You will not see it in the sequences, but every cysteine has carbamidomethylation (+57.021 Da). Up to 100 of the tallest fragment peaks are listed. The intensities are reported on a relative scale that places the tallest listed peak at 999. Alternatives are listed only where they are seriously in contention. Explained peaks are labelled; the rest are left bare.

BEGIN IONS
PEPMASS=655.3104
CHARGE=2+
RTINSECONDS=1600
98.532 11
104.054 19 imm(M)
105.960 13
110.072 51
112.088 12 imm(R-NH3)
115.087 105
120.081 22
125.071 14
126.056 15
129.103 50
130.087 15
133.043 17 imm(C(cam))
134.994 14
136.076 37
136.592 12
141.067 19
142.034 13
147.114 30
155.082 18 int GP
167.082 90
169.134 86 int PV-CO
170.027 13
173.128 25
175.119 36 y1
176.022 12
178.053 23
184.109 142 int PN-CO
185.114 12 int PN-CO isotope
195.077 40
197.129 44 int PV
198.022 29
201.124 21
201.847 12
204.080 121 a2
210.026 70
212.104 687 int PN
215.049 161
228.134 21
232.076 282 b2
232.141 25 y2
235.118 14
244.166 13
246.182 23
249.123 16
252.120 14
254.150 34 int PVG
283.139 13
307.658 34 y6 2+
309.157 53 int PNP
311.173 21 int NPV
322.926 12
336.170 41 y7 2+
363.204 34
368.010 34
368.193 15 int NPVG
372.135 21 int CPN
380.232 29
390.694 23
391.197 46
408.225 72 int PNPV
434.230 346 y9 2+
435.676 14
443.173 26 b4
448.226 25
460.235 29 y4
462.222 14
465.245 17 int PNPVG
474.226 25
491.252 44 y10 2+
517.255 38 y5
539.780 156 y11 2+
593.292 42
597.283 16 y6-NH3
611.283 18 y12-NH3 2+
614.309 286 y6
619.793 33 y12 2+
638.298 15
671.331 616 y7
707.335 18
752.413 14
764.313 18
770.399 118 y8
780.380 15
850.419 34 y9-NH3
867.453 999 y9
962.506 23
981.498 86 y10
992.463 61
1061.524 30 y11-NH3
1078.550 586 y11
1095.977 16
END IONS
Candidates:
1. ACPNPVGPGPMGR (prob. 0.99)
Explained intensity: 78% | Bond coverage: 11 of 12 | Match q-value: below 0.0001 | Protein: CCHC-type domain-containing protein (FUG_LOCUS477486, A0A4U9ET18) | Position in protein: 92-104 | Precursor neutral mass: 1308.606 Da | Order not fixed by the main ion series: P10-M11

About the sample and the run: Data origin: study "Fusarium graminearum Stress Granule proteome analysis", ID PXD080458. organism=Fusarium graminearum. The sample: extract: stress granule-enriched fraction. enzyme=trypsin. MS instrument: Q Exactive.